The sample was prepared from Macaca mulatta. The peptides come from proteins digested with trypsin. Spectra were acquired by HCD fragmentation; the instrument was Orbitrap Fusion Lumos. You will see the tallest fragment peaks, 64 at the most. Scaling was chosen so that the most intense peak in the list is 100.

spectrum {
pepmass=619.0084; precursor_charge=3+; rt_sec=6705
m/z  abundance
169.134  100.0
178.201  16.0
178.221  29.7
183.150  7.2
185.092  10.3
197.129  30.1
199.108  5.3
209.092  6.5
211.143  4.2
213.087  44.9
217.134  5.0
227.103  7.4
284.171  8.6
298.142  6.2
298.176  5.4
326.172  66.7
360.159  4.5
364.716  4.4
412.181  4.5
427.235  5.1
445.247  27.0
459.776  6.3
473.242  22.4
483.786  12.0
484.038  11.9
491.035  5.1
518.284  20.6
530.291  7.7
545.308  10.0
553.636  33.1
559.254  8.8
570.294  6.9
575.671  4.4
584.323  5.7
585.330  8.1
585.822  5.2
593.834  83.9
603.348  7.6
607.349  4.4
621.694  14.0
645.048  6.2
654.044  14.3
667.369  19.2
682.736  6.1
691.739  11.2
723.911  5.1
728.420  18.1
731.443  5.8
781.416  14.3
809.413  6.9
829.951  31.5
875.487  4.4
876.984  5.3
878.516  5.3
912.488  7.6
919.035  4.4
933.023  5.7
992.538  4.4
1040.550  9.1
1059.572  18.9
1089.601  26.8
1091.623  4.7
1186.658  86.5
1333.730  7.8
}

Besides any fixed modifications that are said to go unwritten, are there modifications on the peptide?
No.

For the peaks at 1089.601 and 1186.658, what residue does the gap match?
Gap 97.057: proline (P), residue mass 97.053.

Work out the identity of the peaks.
y5 (603.348), y6 (731.443), y7 (878.516), y9 (1089.601), y9++ (545.308), y10 (1186.658), y10++ (593.834), y11 (1333.730), y11++ (667.369), y12++ (723.911), y14++ (829.951), y14+++ (553.636), b2 (197.129), a2 (169.134), PD-CO internal (185.092), PD internal (213.087), PDL internal (326.172), PDLF internal (473.242), PDLFP internal (570.294), PPNFK internal (584.323)

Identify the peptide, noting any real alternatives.
PVPDLFPPNFKSQLQK
P(correct): 99%